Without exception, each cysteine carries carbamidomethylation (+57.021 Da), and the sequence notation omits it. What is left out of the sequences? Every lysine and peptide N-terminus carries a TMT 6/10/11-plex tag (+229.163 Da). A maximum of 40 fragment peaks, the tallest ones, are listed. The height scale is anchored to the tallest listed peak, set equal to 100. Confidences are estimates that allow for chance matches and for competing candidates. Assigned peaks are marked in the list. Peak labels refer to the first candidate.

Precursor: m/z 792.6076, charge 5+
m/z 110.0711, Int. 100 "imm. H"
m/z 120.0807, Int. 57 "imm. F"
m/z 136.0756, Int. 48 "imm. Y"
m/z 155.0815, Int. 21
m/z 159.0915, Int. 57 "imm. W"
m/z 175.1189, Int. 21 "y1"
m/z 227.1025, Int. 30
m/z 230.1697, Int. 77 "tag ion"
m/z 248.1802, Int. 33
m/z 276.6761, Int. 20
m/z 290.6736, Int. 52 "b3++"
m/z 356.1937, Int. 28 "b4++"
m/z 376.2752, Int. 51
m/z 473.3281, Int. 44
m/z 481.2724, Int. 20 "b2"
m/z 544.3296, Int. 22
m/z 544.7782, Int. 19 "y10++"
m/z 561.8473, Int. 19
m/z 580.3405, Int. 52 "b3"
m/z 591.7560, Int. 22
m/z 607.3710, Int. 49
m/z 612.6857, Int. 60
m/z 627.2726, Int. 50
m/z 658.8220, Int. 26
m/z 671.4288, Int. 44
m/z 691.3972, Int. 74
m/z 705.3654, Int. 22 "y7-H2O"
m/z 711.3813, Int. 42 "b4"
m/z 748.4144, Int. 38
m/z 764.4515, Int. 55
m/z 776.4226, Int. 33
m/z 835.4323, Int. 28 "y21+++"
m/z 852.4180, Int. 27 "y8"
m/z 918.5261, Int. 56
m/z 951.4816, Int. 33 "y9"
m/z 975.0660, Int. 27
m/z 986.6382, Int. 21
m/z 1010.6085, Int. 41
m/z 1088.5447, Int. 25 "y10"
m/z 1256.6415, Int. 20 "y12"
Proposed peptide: HNVMVSTEWAAPNVFKDGFNPAHVEAGLYGSR
Certainty: probable, 90%
Modified residues: only the fixed ones | Formula: C173[13C]8H270N46[15N]2O50S | Intensity explained: 46% | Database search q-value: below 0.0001 | Neutral mass: 3958.002 Da | Order taken from the database: H1-N2, V5-A11, P12-N20, P21-A22, E25-S31

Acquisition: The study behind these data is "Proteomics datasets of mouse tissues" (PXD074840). The sample analysed here came from Mus musculus. The sample: strain: C57BL/6N; sex: male and female mixed in TMT set. The sample was digested using trypsin. Fragmentation was carried out by HCD, with Orbitrap Exploris 240 as the instrument.